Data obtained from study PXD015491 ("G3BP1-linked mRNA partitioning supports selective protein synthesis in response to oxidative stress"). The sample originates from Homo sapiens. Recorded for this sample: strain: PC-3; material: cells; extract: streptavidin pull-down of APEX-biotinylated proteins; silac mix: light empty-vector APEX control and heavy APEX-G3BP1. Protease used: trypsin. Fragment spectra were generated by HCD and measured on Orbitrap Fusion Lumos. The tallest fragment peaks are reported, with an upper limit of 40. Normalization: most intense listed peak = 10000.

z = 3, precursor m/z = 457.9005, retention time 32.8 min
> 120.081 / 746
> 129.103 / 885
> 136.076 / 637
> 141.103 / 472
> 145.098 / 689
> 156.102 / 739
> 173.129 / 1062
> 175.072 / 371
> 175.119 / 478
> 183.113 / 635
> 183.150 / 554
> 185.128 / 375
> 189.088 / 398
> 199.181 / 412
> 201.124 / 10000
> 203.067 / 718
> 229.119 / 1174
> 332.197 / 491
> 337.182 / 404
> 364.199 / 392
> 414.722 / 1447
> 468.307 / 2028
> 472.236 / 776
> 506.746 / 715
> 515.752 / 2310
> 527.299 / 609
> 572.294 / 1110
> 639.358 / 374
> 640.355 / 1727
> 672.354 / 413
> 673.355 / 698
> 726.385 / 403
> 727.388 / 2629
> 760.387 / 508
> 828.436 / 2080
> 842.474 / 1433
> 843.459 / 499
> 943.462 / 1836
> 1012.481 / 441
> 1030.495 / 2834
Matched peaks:
m/z 468.307: y3 +FR[+10.0083]K[+8.0142]
m/z 640.355: y5 +GD
m/z 727.388: y6 +S
m/z 364.199: y6(2+)
m/z 828.436: y7 +T
m/z 414.722: y7(2+)
m/z 943.462: y8 +D
m/z 472.236: y8(2+)
m/z 1030.495: y9 +S
m/z 515.752: y9(2+)
m/z 572.294: y10(2+) +I
m/z 229.119: b2 +DI
m/z 1012.481: y9-H2O
m/z 506.746: y9-H2O(2+)
m/z 201.124: a2
m/z 175.072: int. SD-CO
m/z 189.088: int. TS
m/z 203.067: int. SD
m/z 120.081: imm. F
Shortlist:
#1 DIISDTSGDFR[+10.0083]K[+8.0142], 0.99
Modifications: a heavy SILAC label on R11 and a heavy SILAC label on K12; Formula: C45[13C]12H92N10[15N]6O22; Precursor error: -0.0 ppm; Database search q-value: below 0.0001; Residues whose order the peaks leave open: D1-I2, G8-D9, F10-K12